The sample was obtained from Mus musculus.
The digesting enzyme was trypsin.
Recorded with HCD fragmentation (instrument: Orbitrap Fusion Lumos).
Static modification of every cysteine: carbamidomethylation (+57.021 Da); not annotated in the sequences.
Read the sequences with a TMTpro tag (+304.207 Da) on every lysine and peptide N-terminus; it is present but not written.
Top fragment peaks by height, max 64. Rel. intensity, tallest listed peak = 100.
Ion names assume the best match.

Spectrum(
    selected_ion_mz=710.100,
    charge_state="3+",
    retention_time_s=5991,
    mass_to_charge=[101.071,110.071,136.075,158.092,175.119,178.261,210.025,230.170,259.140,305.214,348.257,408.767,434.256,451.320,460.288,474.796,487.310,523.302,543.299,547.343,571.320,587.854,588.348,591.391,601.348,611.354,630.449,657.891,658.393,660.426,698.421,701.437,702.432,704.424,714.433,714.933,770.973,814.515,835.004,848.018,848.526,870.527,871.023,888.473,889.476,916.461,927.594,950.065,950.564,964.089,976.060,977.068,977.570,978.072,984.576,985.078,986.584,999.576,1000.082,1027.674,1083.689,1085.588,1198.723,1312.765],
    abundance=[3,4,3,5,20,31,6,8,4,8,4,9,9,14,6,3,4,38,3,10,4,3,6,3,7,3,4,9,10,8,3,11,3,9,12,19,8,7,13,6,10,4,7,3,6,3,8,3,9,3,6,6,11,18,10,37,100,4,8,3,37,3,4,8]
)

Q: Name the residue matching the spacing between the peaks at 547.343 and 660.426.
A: The gap is 113.083, which matches leucine or isoleucine (L/I), residue mass 113.084.

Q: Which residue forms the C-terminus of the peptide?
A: Arginine, R.

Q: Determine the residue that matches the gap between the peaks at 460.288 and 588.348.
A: The residue mass of glutamine (Q) is 128.059, which matches the gap of 128.060.

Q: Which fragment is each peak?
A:
ion	m/z
y(1)	175.119
y(4)	460.288
y(5)	588.348
y(6)	701.437
y(7)	814.515
y(8)	927.594
y(10)	1083.689
y(11)	1198.723
y(12)	1312.765
y(15)(2+)	848.018
b(1)	434.256
b(2)	547.343
b(3)	660.426
b(4)(2+)	408.767
b(6)(2+)	523.302
b(8)(2+)	601.348
b(9)(2+)	657.891
b(10)(2+)	714.433
b(11)(2+)	770.973
b(12)(2+)	835.004
b(13)(2+)	870.527
y(1)-NH3	158.092
y(2)-NH3	259.140
y(5)-NH3	571.320
b(7)-NH3	1085.588
b(7)-NH3(2+)	543.299
p-NH3(3+)	704.424
imm(Q)	101.071
cleaved tag	305.214
b(9)(2+) 13C	658.393
b(10)(2+) 13C	714.933
y(15)(2+) 13C	848.526
b(13)(2+) 13C	871.023

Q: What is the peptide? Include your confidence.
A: EIIRNDGVLLLQALTR (confident, 99%)

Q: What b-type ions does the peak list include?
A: b1, b2, b3, b4, b6, b8, b9, b10, b11, b12 and b13.